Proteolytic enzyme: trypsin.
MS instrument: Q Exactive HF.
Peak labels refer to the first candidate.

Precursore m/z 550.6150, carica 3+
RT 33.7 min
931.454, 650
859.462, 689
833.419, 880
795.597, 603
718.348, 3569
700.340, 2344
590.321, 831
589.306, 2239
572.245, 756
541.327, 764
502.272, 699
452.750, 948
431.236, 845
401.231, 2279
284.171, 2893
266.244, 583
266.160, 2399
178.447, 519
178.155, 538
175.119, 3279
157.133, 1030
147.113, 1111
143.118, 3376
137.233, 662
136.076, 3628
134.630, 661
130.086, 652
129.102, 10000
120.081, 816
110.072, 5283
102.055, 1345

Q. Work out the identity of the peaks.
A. 147.11 y1+, 284.17 y2+, 431.24 y3+, 502.27 y4+, 589.31 y5+, 718.35 y6+, 931.45 y9+, 590.32 b5+, 833.42 b8+, 129.10 y1-H2O+, 130.09 y1-NH3+, 266.16 y2-H2O+, 700.34 y6-H2O+, 143.12 a2+, 102.06 Imm-E, 110.07 Imm-H, 120.08 Imm-F, 136.08 Imm-Y

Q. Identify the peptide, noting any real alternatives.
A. GLKYQEGGVESAFHK
Assignment confidence: 0.99

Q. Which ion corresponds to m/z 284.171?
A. Ion: y2+. m/z: 284.171. Corresponds to the last 2 residues (HK), charge 1+.

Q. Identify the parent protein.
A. Macrophage-capping protein (CAPG, P40121), residues 113 to 127.

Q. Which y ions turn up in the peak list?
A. y1, y2, y3, y4, y5, y6 and y9.